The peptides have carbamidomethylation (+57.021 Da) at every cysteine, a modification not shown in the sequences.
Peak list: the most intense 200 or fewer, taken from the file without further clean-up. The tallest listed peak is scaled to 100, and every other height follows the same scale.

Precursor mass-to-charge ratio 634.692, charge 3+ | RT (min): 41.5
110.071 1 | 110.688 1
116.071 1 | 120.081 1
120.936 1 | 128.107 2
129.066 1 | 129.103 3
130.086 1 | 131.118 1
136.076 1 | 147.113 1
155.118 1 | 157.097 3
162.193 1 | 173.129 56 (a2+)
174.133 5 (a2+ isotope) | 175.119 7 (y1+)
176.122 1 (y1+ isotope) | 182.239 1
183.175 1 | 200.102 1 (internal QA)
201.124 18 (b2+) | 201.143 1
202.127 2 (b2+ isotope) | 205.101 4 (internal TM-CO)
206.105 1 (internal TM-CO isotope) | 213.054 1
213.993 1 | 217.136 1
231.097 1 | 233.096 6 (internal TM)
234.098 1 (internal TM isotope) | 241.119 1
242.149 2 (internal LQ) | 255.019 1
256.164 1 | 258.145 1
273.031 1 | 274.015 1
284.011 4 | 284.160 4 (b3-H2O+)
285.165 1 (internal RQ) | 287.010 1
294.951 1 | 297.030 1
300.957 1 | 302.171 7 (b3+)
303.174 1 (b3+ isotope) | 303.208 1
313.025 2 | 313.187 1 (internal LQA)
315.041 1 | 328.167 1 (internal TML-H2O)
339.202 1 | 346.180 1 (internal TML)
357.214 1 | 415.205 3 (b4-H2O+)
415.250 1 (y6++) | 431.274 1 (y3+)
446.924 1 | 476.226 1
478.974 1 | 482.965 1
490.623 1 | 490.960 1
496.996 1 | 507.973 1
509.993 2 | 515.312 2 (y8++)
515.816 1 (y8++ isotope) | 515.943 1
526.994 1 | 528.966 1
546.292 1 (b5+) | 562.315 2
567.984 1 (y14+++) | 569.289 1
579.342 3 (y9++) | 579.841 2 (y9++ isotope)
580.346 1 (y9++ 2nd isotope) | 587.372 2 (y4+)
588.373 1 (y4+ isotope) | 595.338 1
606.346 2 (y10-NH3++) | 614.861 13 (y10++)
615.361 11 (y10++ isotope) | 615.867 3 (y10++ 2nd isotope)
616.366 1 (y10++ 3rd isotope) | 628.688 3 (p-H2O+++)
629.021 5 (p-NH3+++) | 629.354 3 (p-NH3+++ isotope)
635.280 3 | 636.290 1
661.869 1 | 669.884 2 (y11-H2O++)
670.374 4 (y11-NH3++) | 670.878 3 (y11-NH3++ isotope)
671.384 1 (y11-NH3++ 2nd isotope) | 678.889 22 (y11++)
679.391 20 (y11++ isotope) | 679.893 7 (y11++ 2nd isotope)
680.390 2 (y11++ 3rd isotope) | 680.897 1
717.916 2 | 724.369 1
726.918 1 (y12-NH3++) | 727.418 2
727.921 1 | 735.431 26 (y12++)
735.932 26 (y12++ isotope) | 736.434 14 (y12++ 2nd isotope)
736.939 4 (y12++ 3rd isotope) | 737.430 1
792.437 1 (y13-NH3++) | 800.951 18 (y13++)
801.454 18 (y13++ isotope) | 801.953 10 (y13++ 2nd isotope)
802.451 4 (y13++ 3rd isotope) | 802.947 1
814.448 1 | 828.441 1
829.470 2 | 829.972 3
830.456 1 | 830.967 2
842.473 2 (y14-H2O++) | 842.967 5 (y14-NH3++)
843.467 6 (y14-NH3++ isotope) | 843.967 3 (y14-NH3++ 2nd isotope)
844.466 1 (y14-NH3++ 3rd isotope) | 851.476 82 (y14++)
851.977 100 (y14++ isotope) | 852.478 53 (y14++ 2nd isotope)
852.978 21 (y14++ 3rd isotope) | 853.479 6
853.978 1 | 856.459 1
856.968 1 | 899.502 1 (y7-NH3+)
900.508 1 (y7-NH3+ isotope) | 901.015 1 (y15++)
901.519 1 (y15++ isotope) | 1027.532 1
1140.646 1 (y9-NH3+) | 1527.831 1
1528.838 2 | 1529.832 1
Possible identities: {"TVTMLQAQLSLERQKR": "99%"}
Chemical formula: C80H144N26O25S; Calculated mass: 1901.0517 Da; Taxon: Homo sapiens; Measured neutral mass: 1901.054 Da; Order taken from the database: L9-S10, L11-E12, Q14-K15

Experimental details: Organism(s): Homo sapiens. The digesting enzyme was trypsin. Fragmentation = HCD.